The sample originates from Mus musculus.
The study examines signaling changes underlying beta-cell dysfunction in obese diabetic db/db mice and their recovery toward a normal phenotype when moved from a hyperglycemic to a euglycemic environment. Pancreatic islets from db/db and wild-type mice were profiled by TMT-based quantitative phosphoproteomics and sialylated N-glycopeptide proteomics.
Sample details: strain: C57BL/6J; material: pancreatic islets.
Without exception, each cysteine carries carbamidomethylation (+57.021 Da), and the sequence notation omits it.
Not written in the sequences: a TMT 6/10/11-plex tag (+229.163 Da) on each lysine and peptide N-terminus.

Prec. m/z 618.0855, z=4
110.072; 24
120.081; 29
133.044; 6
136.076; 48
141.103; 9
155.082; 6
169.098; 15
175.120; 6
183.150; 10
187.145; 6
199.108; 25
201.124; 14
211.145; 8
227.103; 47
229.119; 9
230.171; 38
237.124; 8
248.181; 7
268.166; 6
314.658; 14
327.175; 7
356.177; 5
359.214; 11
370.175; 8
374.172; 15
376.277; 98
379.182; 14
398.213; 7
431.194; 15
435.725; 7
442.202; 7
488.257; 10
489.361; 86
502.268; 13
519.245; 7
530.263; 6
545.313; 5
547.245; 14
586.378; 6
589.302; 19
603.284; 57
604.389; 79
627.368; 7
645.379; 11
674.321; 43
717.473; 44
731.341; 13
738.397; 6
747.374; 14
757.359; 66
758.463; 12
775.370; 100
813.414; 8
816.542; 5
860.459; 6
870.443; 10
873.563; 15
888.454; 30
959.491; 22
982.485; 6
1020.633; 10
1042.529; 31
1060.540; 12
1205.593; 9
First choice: EEN[Deamidated]ATIATYPEFGVLDLK (secure)
Modified residues: deamidation on N3 | Chemical formula: C107[13C]8H179N21[15N]2O36 | Theoretical neutral mass: 2468.3092 Da | Error: +1.5 ppm | Matched intensity: 77% | From protein: Sodium/potassium-transporting ATPase subunit beta-3 (Atp1b3, P97370) | Position in protein: 195-212 | Taxon: Mus musculus | Stretches of unproven order: Y9-E11
Peak assignments:
110.072; 24 [unknown]
120.081; 29 [immonium F]
133.044; 6 [unknown]
136.076; 48 [immonium Y]
141.103; 9 [unknown]
155.082; 6 [unknown]
169.098; 15 [unknown]
175.120; 6 [unknown]
183.150; 10 [unknown]
187.145; 6 [unknown]
199.108; 25 [int. PE-CO]
201.124; 14 [int. LD-CO]
211.145; 8 [unknown]
227.103; 47 [int. PE]
229.119; 9 [int. LD]
230.171; 38 [whole tag]
237.124; 8 [unknown]
248.181; 7 [unknown]
268.166; 6 [unknown]
314.658; 14 [unknown]
327.175; 7 [unknown]
356.177; 5 [unknown]
359.214; 11 [b1]
370.175; 8 [unknown]
374.172; 15 [int. PEF]
376.277; 98 [y1]
379.182; 14 [unknown]
398.213; 7 [unknown]
431.194; 15 [int. PEFG]
435.725; 7 [unknown]
442.202; 7 [unknown]
488.257; 10 [b2]
489.361; 86 [y2]
502.268; 13 [unknown]
519.245; 7 [unknown]
530.263; 6 [int. PEFGV]
545.313; 5 [unknown]
547.245; 14 [unknown]
586.378; 6 [y3-H2O]
589.302; 19 [unknown]
603.284; 57 [b3]
604.389; 79 [y3]
627.368; 7 [unknown]
645.379; 11 [unknown]
674.321; 43 [b4]
717.473; 44 [y4]
731.341; 13 [unknown]
738.397; 6 [unknown]
747.374; 14 [a5]
757.359; 66 [b5-H2O]
758.463; 12 [unknown]
775.370; 100 [b5]
813.414; 8 [unknown]
816.542; 5 [y5]
860.459; 6 [a6]
870.443; 10 [b6-H2O]
873.563; 15 [y6]
888.454; 30 [b6]
959.491; 22 [b7]
982.485; 6 [unknown]
1020.633; 10 [y7]
1042.529; 31 [b8-H2O]
1060.540; 12 [b8]
1205.593; 9 [b9-H2O]